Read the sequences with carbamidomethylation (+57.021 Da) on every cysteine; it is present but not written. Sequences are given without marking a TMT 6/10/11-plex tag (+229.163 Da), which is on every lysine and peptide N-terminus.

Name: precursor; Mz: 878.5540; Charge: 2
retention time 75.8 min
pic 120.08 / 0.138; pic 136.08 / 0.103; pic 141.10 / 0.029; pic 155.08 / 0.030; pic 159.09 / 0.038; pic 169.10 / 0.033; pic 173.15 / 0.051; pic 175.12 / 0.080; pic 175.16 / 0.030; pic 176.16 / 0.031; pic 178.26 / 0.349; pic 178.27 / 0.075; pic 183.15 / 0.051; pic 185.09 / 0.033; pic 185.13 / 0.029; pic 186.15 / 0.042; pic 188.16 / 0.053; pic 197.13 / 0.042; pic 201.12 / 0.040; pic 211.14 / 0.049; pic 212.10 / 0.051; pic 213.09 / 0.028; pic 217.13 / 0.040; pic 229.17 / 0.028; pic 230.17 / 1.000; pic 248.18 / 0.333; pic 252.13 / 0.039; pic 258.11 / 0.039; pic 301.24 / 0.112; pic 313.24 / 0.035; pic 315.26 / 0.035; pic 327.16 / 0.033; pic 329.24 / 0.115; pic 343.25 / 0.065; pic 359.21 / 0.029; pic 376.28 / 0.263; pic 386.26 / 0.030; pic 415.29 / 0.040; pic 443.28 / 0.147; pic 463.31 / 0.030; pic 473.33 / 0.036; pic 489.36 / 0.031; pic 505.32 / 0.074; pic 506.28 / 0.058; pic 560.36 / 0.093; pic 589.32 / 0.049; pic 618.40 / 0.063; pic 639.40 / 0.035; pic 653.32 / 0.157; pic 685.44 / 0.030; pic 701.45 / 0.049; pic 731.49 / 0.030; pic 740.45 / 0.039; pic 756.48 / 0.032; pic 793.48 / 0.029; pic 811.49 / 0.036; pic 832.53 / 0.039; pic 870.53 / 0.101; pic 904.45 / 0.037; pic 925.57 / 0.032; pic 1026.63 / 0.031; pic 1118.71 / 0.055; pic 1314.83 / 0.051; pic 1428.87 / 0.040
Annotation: 376.28 (y1 +K), 505.32 (y2 +E), 618.40 (y3 +L), 731.49 (y4 +L), 832.53 (y5 +T), 329.24 (b1 +V), 443.28 (b2 +N), 639.40 (b4 +PV), 740.45 (b5 +T), 811.49 (b6 +A), 793.48 (b6-H2O), 301.24 (a1), 415.29 (a2), 230.17 (cleaved tag)
Plausible peptides:
1. VNPVTALTLLEK (confidence 0.99)
Mods: only the fixed ones
Calculated mass: 1755.0912 Da
Precursor mass error: +1.3 ppm
Bonds covered: 10 of 11
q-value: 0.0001
Measured neutral mass: 1755.093 Da
Residues whose order the peaks leave open: P3-V4

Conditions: The analysed material came from Cricetulus griseus. Sample details: tmt channels: CHO-K1-IgG cells, CHL-YN-IgG cells, lung tissue (triplicates); fraction: 24. Digested with trypsin. Measured on Orbitrap Fusion Lumos (HCD).